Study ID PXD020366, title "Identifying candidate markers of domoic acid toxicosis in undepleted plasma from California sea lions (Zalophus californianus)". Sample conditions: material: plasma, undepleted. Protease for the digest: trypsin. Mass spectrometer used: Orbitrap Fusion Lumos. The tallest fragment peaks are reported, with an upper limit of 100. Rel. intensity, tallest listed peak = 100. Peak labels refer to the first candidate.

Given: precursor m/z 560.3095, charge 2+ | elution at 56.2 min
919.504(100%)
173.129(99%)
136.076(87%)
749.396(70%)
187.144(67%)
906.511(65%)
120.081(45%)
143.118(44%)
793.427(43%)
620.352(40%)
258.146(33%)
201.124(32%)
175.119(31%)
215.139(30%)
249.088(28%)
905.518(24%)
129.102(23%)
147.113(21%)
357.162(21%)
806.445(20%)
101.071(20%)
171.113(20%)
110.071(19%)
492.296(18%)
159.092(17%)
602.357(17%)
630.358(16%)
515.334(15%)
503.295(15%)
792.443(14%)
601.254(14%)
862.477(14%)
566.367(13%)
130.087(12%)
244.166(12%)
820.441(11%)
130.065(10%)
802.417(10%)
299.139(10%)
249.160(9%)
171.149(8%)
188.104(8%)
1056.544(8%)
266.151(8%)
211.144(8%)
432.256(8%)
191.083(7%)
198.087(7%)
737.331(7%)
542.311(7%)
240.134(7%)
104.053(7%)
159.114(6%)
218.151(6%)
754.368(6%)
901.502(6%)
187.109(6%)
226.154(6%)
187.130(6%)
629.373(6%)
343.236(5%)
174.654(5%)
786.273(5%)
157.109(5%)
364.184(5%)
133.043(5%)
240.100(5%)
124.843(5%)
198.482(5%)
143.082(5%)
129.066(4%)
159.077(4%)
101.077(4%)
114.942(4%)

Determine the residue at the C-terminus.
Arginine (R).

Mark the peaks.
175.12 y1 +R
492.30 y4 +GFL
620.35 y5 +Q
749.40 y6 +E
862.48 y7 +I
919.50 y8 +G
201.12 b2 +SL
258.15 b3 +G
157.11 y1-H2O
240.13 b3-H2O
173.13 a2
101.07 immonium Q
120.08 immonium F

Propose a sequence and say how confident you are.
{"SLGIEQGFLR": "99%"}

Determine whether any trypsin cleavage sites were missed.
No missed sites.

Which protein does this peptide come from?
Phosphatidylinositol-glycan-specific phospholipase D (GPLD1, A0A6J2DMD4), residues 137 to 146.

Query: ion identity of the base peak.
The peak at m/z 919.504 belongs to y8, i.e. the last 8 residues (GIEQGFLR), charge 1+.

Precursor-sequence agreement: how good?
The theoretical m/z is 560.3115, which gives an error of -3.5 ppm.